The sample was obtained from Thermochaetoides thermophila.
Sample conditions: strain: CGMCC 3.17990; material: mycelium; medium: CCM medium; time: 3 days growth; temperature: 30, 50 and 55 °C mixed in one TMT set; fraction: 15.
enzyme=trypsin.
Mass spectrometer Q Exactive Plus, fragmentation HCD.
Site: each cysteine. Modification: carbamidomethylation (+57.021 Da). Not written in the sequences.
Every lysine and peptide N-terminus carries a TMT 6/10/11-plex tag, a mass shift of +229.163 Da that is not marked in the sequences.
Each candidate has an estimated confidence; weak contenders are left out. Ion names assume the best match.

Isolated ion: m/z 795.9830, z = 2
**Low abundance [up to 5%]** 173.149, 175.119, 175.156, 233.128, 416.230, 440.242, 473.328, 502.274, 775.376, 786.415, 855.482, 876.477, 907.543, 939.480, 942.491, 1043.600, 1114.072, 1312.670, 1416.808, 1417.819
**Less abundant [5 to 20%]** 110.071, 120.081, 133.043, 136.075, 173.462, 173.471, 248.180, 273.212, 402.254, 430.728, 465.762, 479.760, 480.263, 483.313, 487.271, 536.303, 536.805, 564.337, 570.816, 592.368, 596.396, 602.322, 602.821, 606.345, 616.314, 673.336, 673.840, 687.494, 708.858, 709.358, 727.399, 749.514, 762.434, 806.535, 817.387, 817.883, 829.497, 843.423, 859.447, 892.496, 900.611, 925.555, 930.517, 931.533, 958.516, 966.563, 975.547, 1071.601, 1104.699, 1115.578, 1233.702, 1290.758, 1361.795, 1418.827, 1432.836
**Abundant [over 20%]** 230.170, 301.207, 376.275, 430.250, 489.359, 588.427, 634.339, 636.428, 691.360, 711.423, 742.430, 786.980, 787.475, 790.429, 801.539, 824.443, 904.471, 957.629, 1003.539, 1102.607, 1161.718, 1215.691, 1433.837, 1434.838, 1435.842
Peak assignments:
- 376.28: y1
- 489.36: y2
- 588.43: y3
- 687.49: y4
- 801.54: y5
- 900.61: y6
- 957.63: y7
- 1104.70: y8
- 1161.72: y9
- 1290.76: y10
- 301.21: b1
- 430.25: b2
- 487.27: b3
- 634.34: b4
- 691.36: b5
- 790.43: b6
- 904.47: b7
- 1003.54: b8
- 1102.61: b9
- 1215.69: b10
- 273.21: a1
- 402.25: a2
- 606.35: a4
- 762.43: a6
- 876.48: a7
- 975.55: a8
- 786.98: prec-H2O^2
- 787.48: prec-NH3^2
- 120.08: immonium F
- 230.17: tag ion
Suggested sequence: AEGFGVNVVLK
How sure: confident
Chemical formula: C68[13C]8H125N15[15N]2O19
Precursor mass error: -2.0 ppm
Share of listed intensity explained: 55%
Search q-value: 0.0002
Organism: Chaetomium thermophilum
Neutral mass: 1589.951 Da
Likely co-fragmented peptide: RDETGAVLCNACGLFLK (3+, m/z 794.76): y3 636.43, y4 749.51, y5 806.54, b6 859.45, b7 958.52, y6 966.56, b8 1071.60